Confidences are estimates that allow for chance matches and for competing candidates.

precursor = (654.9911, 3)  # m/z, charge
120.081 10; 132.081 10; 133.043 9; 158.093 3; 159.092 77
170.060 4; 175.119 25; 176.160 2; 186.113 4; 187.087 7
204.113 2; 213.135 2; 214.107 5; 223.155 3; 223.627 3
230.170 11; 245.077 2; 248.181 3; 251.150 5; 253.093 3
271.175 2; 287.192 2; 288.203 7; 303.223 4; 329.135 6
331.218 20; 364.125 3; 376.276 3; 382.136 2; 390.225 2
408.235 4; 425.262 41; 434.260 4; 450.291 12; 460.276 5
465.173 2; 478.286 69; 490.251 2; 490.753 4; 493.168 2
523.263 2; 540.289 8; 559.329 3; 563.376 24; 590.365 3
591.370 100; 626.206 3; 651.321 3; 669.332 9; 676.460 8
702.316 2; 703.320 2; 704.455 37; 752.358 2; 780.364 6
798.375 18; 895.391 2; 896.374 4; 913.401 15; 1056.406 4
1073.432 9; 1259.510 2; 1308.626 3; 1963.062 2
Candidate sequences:
* [+229.1629]-TFLIWC[+57.0215]N[+0.9840]EEDHLR [99%]
Mods: a TMT 6/10/11-plex tag on the N-terminus, carbamidomethylation on C6 and deamidation on N7
Elemental formula: C85[13C]4H132N21[15N]O26S
Theoretical neutral mass: 1961.9508 Da
Bonds covered: 12 of 12
Order not shown by the fragments: none
Assigned peaks:
591.370 b3
159.092 W immonium
478.286 b2
425.262 y3
704.455 b4
175.119 y1
563.376 a3
331.218 b1
798.375 y6
913.401 y7
450.291 a2
230.170 tag ion
120.081 F immonium
1073.432 y8
669.332 y5
133.043 C(cam) immonium
676.460 a4
540.289 y4
288.203 y2
780.364 y6-H2O
460.276 b2-H2O
251.150 HL internal
408.235 y3-NH3
896.374 y7-NH3
1056.406 y8-NH3
303.223 a1
253.093 DH internal
364.125 EDH-H2O internal
158.093 y1-NH3
651.321 y5-H2O
223.155 HL-CO internal
382.136 EDH internal
1259.510 y9
895.391 y7-H2O
245.077 N[+0.9840]E internal
523.263 y4-NH3
271.175 y2-NH3
213.135 y3 2+

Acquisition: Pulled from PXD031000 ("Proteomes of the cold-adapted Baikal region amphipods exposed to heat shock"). The sample: organism: Eulimnogammarus cyaneus; material: whole body; mixed conditions: heat shock (24.6 °C, 24 h), control 6 °C before and after exposition, pooled reference. Digestion was done with trypsin. The experiment used Q Exactive as its mass spectrometer. Note that fragments of known charge are reported as if singly charged.